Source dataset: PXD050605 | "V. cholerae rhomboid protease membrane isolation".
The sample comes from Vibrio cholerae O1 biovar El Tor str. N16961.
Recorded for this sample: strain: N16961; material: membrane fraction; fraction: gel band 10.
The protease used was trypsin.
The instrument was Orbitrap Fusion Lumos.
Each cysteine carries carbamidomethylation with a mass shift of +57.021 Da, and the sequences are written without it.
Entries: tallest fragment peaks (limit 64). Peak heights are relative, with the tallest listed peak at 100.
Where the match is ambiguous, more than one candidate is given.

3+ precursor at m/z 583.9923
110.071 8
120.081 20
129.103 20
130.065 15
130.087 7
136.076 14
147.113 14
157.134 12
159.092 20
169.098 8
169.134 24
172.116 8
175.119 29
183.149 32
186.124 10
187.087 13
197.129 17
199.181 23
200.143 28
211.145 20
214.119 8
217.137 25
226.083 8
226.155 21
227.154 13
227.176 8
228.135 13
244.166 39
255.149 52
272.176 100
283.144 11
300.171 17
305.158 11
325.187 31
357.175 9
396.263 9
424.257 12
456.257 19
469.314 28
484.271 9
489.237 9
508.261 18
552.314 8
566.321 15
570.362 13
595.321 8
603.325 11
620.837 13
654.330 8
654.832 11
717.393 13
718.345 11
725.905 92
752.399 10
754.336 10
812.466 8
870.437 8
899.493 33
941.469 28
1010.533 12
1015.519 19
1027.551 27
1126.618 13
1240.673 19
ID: WLPLNVQSNQTPKPK
P(correct): 99%
Elemental formula: C80H128N22O22 | Calculated monoisotopic mass: 1748.9574 Da | Backbone bonds with an ion: 10 of 14 | Protein: DUF1496 domain-containing protein (VC_1744, Q9KR98) | Precursor neutral mass: 1748.955 Da | Order not fixed by the main ion series: W1-L2, P3-L4, N9-Q10, P12-K13
What each peak is: 147.11 y1+; 244.17 y2+; 469.31 y4+; 570.36 y5+; 812.47 y7+; 899.49 y8+; 1027.55 y9+; 1126.62 y10+; 1240.67 y11+; 620.84 y11++; 725.91 y13++; 484.27 y13+++; 300.17 b2+; 129.10 y1-H2O+; 130.09 y1-NH3+; 226.16 y2-H2O+; 1010.53 y9-NH3+; 717.39 y13-NH3++; 272.18 a2+; 325.19 int PLN; 424.26 int PLNV; 552.31 int PLNVQ; 159.09 immonium W